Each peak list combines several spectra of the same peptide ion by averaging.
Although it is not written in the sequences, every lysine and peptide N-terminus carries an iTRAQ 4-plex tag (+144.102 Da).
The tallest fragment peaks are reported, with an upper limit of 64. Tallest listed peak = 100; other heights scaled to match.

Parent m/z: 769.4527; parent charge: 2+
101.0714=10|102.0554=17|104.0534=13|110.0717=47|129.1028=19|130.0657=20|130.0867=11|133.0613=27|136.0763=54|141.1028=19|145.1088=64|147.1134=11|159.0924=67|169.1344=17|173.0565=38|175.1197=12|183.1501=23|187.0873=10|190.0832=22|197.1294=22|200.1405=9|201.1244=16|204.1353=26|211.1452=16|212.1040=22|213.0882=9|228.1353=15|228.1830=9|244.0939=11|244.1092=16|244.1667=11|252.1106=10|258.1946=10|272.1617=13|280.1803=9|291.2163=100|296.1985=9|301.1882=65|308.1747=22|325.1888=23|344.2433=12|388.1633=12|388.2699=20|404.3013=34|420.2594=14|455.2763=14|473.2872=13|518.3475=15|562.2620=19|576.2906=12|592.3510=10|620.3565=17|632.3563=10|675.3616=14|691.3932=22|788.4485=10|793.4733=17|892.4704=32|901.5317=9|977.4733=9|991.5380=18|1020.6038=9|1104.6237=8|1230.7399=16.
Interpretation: YPINIFQNLK
Confidence: 99%
Next best: -
PTMs: only the fixed ones
Backbone bonds with an ion: 6 of 9
Residues the ladder does not order: P2-N4, F6-Q7
Fragment assignments: imm Q 101.0714; imm Y 136.0763; intact tag 145.1088; a1 280.1803; y1 291.2163; b1 308.1747; int. PIN 325.1888; y2 404.3013; y3 518.3475; b4 632.3563; y5 793.4733; y9 1230.7399

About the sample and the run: The material is from Plasmodium falciparum. Note that fragmentation was by HCD.